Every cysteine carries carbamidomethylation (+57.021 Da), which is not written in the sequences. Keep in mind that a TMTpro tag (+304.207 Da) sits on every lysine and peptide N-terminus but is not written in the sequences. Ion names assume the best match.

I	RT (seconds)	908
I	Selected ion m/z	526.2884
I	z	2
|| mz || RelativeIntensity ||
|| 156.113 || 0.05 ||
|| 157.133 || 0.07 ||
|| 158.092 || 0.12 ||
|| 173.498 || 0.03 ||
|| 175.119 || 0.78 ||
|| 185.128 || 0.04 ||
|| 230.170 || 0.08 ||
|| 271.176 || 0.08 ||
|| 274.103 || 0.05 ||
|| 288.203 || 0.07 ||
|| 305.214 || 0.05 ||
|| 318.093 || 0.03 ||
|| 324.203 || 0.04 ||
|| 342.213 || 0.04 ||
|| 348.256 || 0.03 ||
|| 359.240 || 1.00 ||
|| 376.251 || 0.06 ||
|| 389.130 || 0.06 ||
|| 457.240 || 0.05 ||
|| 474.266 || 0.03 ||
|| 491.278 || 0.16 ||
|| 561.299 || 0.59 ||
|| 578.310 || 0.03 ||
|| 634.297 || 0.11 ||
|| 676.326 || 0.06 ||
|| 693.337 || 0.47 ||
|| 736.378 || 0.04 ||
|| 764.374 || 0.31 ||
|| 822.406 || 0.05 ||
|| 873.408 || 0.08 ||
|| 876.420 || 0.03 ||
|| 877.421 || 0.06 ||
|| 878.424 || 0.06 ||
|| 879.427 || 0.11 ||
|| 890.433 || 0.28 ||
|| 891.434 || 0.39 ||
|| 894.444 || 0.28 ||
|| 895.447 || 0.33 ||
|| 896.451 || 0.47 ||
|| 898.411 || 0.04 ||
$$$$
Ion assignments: 175.119 y1 +R, 288.203 y2 +I, 359.240 y3 +A, 474.266 y4 +D, 561.299 y5 +S, 676.326 y6 +D, 376.251 b1 +A, 491.278 b2 +D, 578.310 b3 +S, 693.337 b4 +D, 764.374 b5 +A, 158.092 y1-NH3, 271.176 y2-NH3, 342.213 y3-NH3, 457.240 y4-NH3, 348.256 a1, 736.378 a5, 157.133 internal AI-CO, 185.128 internal AI, 274.103 internal SDA, 318.093 internal DSD, 389.130 internal DSDA, 305.214 intact tag
Peptide matches:
- ADSDAIR | secure, 99%
Calculated monoisotopic mass: 1050.5630 Da
Precursor mass error: -0.7 ppm
Matched intensity: 63%
Backbone bonds with an ion: 6 of 6
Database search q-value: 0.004
Species: Rattus norvegicus
Stretches of unproven order: none

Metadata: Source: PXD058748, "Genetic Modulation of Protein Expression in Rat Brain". The sample was prepared from Rattus norvegicus. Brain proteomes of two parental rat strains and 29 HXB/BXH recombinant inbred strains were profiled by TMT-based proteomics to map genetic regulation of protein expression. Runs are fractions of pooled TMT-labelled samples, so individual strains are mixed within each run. Sample details: material: whole brain. The digesting enzyme was trypsin. Note that the data were acquired on Orbitrap Fusion with HCD fragmentation.